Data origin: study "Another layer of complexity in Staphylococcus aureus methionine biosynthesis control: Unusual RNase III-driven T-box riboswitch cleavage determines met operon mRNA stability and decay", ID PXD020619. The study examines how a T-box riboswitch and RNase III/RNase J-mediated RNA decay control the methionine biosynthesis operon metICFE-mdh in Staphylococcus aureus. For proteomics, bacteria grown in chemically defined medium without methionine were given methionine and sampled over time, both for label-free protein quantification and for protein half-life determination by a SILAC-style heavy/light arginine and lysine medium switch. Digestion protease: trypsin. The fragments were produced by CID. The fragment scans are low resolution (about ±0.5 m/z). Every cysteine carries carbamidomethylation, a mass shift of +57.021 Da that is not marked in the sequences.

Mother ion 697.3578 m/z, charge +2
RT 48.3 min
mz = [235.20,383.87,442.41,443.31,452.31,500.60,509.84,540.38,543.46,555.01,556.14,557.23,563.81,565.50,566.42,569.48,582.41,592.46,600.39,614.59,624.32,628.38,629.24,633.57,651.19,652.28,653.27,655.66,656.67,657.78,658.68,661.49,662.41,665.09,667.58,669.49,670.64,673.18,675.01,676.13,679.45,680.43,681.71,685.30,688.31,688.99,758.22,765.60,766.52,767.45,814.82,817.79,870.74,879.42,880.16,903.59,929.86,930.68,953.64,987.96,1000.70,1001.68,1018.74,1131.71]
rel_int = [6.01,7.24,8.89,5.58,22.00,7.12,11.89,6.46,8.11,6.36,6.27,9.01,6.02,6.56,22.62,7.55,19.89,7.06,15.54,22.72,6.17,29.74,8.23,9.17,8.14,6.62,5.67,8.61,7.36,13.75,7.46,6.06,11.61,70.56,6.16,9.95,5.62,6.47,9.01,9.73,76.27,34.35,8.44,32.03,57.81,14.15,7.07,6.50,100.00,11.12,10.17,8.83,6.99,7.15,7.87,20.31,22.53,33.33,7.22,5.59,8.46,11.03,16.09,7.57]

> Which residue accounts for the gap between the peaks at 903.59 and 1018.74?
The gap is 115.15, which matches aspartate (D), residue mass 115.03.

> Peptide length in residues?
Length: 11 residues.

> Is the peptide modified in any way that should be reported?
Yes. Modification(s): a heavy SILAC label on R11.

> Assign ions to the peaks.
235.20 is a2+; 383.87 is y6++; 452.31 is y7++; 509.84 is y8++; 540.38 is y4+; 566.42 is y9++; 600.39 is a5+; 628.38 is b5+; 629.24 is b5+ iso1; 669.49 is y5+; 670.64 is y5+ iso1; 688.31 is precursor-H2O++; 766.52 is y6+; 767.45 is y6+ iso1; 903.59 is y7+; 953.64 is b8+; 1018.74 is y8+; 1131.71 is y9+

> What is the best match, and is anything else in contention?
* YVIDHPEVQQR[Label:13C(6)15N(4)] (firm, 99%)

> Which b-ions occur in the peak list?
b5 and b8.

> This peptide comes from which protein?
Glycosyl transferase, group 1 family protein (NWMN_0527, A0A0H3KB58), residues 458 to 468.